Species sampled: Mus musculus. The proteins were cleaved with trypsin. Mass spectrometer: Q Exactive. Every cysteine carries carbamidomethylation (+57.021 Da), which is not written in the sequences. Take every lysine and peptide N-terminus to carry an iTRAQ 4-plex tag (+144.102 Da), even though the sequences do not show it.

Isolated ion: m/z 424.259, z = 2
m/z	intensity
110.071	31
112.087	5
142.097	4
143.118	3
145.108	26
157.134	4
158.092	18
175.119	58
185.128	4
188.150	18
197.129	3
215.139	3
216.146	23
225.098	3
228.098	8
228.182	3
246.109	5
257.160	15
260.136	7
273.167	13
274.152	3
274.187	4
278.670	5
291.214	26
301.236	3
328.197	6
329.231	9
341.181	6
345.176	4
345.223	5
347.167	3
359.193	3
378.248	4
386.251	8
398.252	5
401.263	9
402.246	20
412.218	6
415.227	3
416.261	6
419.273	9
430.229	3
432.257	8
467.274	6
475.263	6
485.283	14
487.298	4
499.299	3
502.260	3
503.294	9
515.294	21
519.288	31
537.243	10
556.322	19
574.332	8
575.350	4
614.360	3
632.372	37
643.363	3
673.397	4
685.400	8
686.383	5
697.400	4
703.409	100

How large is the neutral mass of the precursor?
Computed: 846.503 Da. Method: (m/z − 1.00728) × 2.

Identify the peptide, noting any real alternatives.
AISSAVR (prob. 0.99)

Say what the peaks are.
175.12: y1, 274.19: y2, 345.22: y3, 432.26: y4, 519.29: y5, 632.37: y6, 216.15: b1, 329.23: b2, 416.26: b3, 503.29: b4, 574.33: b5, 673.40: b6, 158.09: y1-NH3, 257.16: y2-NH3, 328.20: y3-NH3, 415.23: y4-NH3, 502.26: y5-NH3, 614.36: y6-H2O, 398.25: b3-H2O, 485.28: b4-H2O, 556.32: b5-H2O, 188.15: a1, 301.24: a2, 228.10: internal-SSA-H2O, 246.11: internal-SSA, 345.18: internal-SSAV, 359.19: internal-ISSA, 112.09: imm R-NH3, 145.11: whole tag